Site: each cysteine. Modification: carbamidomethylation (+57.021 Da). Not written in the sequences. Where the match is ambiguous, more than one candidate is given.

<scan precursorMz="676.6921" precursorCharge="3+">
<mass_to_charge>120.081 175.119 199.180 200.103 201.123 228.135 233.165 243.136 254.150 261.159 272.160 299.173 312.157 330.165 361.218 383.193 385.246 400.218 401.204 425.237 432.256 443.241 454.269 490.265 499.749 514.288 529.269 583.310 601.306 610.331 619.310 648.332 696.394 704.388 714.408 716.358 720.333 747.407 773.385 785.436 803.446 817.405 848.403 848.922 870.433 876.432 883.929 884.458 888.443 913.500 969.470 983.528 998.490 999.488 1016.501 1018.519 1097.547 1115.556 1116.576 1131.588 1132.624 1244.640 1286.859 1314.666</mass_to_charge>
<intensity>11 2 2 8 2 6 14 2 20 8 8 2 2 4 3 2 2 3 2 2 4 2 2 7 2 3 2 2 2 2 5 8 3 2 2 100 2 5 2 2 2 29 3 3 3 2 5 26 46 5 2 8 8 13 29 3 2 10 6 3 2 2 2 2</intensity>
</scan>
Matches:
1. ASLLESLAQVQATPEEVSR (very high)
Chemical formula: C86H146N24O32
Precursor mass error: +0.5 ppm
Intensity explained: 71%
Bonds covered: 14 of 18
Protein match: RNA helicase (LOC113494093, A0A7E5VI89)
Location: 88-106
Taxon: Trichoplusia ni
Order not shown by the fragments: A1-L3, S6-L7, V17-S18
Annotated peaks: y1 (175.119); int(AQ) (200.103); int(SL) (201.123); int(QV) (228.135); int(LE) (243.136); b3-H2O (254.150); b3 (272.160); int(AQV) (299.173); int(LES-H2O) (312.157); int(LES) (330.165); y3 (361.218); b4 (385.246); int(SLAQ) (400.218); int(ESLA) (401.204); y4 (490.265); y9-H2O^2 (499.749); b5 (514.288); b6-H2O (583.310); y5 (619.310); b7-H2O (696.394); b7 (714.408); y6 (716.358); b8 (785.436); y7 (817.405); y8-H2O (870.433); y8 (888.443); b9 (913.500); y9-H2O (998.490); y9-NH3 (999.488); y9 (1016.501); y10-H2O (1097.547); y10 (1115.556); y12 (1314.666)

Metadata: The study's record names Spodoptera frugiperda and Trichoplusia ni. Recorded for this sample: strain: High Five; material: cells; extract: tryptic peptides, high pH reversed-phase prefractionated; method: MaxQuant Andromeda peak list, HCD FTMS. The protein sample was treated with trypsin for digestion. Multiply charged fragments may be listed at their singly charged m/z, since the data were charge-deconvoluted.